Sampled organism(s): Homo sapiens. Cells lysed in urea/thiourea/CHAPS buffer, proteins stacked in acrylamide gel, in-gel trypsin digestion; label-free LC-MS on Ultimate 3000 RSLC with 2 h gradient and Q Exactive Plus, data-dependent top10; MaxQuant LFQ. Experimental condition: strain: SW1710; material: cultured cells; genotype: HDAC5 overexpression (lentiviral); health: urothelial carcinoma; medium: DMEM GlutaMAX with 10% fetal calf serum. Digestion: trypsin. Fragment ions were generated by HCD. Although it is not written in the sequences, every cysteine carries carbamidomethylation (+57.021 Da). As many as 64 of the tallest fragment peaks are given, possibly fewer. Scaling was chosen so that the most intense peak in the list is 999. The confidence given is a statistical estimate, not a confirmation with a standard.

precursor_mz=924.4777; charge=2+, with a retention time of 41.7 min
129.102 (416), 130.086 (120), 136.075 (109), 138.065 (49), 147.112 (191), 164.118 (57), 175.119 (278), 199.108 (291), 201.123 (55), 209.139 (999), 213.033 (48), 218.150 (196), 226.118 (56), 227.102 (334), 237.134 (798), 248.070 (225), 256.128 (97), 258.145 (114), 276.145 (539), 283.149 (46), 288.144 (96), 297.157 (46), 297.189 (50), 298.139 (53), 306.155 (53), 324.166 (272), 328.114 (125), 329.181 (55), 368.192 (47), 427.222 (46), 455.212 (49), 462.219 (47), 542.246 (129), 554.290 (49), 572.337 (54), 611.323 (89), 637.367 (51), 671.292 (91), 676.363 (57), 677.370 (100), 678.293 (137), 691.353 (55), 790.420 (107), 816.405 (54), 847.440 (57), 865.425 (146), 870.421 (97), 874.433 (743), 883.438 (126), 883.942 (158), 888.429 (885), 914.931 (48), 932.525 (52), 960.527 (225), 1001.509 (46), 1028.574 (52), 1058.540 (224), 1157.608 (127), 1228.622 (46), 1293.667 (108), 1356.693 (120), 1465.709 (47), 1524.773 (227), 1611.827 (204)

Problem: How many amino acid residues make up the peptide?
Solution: It contains 19 residues.

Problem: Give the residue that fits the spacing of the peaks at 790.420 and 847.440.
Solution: The distance between the peaks is 57.020, which fits the residue mass of glycine (G), 57.021.

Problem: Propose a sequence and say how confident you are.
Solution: HVSPAGAAVGIPLSEDEAK 0.99

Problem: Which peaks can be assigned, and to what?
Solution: y1-H2O = 129.10 | y1-NH3 = 130.09 | y1 = 147.11 | y2-NH3 = 201.12 | a2 = 209.14 | y2 = 218.15 | internal PAG = 226.12 | b2 = 237.13 | internal SPA = 256.13 | internal PAGA = 297.16 | b3-H2O = 306.16 | b3 = 324.17 | y3-H2O = 329.18 | internal PAGAA = 368.19 | y4 = 462.22 | internal PLSED = 542.25 | y6 = 678.29 | b8 = 691.35 | b9 = 790.42 | b10 = 847.44 | y8-H2O = 870.42 | y8 = 888.43 | a11 = 932.53 | b11 = 960.53 | y9 = 1001.51 | y10 = 1058.54 | y11 = 1157.61 | y12 = 1228.62 | y14 = 1356.69 | y16 = 1524.77 | y17 = 1611.83

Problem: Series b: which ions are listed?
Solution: b2, b3, b8, b9, b10 and b11.

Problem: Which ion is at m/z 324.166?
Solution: Ion: b3. m/z: 324.166. Corresponds to the first 3 residues (HVS), charge 1+.

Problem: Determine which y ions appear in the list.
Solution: y1, y2, y4, y6, y8, y9, y10, y11, y12, y14, y16 and y17.